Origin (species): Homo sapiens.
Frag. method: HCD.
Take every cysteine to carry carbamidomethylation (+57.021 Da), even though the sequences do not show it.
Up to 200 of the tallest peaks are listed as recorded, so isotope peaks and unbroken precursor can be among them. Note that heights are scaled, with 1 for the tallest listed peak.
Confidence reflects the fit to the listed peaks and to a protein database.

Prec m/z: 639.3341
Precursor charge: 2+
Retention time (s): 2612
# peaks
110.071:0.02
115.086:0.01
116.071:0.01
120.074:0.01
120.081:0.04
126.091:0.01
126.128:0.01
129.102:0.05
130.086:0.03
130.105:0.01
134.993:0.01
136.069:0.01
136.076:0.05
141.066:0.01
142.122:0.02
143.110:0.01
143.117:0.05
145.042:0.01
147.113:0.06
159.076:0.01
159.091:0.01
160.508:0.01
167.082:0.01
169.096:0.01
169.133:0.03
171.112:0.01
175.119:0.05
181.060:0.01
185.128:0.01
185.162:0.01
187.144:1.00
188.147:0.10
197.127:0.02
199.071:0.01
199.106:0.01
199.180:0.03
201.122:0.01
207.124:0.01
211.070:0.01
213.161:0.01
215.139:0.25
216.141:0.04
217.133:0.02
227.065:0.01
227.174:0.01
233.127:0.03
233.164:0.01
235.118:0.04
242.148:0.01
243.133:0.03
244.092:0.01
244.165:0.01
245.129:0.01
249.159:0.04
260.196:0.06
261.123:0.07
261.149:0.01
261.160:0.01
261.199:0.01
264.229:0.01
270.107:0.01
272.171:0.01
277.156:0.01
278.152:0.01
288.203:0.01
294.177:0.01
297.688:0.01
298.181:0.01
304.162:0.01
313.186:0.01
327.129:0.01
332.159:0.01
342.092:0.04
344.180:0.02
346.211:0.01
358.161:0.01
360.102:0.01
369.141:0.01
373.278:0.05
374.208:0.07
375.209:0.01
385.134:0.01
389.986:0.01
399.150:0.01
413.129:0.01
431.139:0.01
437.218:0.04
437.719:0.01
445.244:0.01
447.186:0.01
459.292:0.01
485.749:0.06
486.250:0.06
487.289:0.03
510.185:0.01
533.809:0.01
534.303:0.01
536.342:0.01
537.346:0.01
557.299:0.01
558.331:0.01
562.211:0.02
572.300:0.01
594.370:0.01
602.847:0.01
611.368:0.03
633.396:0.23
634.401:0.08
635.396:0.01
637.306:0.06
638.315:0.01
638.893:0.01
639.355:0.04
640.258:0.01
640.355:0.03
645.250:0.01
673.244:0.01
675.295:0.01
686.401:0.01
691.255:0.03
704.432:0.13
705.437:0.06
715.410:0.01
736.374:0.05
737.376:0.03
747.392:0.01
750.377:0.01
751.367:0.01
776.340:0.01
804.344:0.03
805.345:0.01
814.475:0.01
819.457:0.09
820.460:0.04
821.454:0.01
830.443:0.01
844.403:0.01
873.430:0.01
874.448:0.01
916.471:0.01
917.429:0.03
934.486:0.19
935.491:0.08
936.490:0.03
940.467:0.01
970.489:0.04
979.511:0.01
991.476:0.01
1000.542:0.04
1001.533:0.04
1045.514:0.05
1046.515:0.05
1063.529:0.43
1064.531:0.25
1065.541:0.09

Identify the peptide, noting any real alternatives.
TLEDDAPYILK
Conf.: 99%
Close rivals: n/a

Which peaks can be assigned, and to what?
187.144 a2
1063.529 y9
215.139 b2
1064.531 y9 13C
633.396 y5
934.486 y8
704.432 y6
188.147 a2 13C
819.457 y7
1065.541 y9 13C2
935.491 y8 13C
634.401 y5 13C
261.123 int. PY
374.208 int. PYI
147.113 y1
260.196 y2
705.437 y6 13C
1045.514 y9-H2O
129.102 y1-H2O
136.076 immonium Y
373.278 y3
1046.515 y9-H2O 13C
820.460 y7 13C
249.159 int. YI-CO
342.092 int. EDD-H2O
216.141 b2 13C
199.180 int. IL-CO
936.490 y8 13C2
243.133 int. LE
233.127 int. PY-CO
130.086 y1-NH3
487.289 int. PYIL
344.180 b3
197.127 b2-H2O
375.209 int. PYI 13C
536.342 y4
332.159 int. APY
916.471 y8-H2O
445.244 int. APYI
227.174 int. IL
431.139 int. EDDA
399.150 int. DDAP
360.102 int. EDD
358.161 int. LED
537.346 y4 13C
447.186 int. DAPY
277.156 int. YI
169.096 int. AP
130.105 y1-H2O 13C

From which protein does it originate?
Carbohydrate sulfotransferase 10 (CHST10, O43529), residues 285 to 295.

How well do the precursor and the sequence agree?
Theoretical m/z 639.3348; mass error -1.1 ppm.

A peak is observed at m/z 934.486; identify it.
At m/z 934.486 the ion is y8, which denotes the last 8 residues (DDAPYILK), charge 1+.